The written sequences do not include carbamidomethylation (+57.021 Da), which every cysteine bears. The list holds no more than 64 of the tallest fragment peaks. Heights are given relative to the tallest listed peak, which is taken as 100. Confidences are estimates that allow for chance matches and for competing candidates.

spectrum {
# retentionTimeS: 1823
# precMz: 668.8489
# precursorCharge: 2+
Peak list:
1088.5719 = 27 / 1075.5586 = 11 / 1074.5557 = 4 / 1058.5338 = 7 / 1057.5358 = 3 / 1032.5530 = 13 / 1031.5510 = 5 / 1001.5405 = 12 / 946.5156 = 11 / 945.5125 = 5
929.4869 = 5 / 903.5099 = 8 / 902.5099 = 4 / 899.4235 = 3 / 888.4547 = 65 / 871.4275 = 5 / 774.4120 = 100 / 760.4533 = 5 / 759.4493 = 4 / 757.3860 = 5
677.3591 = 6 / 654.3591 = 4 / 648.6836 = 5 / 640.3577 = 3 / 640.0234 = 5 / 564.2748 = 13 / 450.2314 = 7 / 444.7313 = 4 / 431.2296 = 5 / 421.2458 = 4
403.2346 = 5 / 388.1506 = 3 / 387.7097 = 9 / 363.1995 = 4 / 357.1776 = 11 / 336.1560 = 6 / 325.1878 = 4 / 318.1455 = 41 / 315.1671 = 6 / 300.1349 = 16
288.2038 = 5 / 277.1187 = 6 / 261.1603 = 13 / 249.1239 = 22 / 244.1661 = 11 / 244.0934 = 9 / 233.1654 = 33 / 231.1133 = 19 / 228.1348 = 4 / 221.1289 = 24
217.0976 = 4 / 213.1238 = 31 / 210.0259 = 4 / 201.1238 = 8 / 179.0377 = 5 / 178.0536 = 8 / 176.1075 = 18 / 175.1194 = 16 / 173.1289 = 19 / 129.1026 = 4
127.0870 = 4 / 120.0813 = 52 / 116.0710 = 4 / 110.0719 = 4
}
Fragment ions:
120.08 → imm. F
173.13 → internal-SI-CO
175.12 → y1
201.12 → internal-SI
221.13 → a2
228.13 → internal-IN
231.11 → b2-H2O
249.12 → b2
315.17 → internal-SIN
318.15 → b3-H2O
325.19 → internal-INP
336.16 → b3
363.20 → y3
387.71 → y7++
431.23 → b4-H2O
444.73 → y8++
450.23 → y4
564.27 → y5
677.36 → y6
757.39 → y7-NH3
774.41 → y7
871.43 → y8-NH3
888.45 → y8
1001.54 → y9
1088.57 → y10
Top hit: FTSINPLNSSTR
Estimated probability: 0.99
Lower-ranked matches: none found
PTMs: none; Elemental formula: C57H93N17O20; Calculated mass: 1335.6783 Da; Mass error: +3.7 ppm; Share of listed intensity explained: 61%; Cleavages seen: 9 of 11; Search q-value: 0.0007; Protein's organism: Candidatus Nitrospira; Precursor neutral mass: 1335.683 Da; Residues the ladder does not order: F1-T2, S10-T11

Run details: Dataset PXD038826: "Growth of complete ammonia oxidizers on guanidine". Organism: Candidatus Nitrospira inopinata. Proteomics of the comammox bacterium Nitrospira inopinata grown on guanidine or ammonium as sole substrate. The design compares protein expression between the two substrate treatments, with replicate cultures. Digestion enzyme: trypsin. Note that the data were acquired on Q Exactive HF with HCD fragmentation.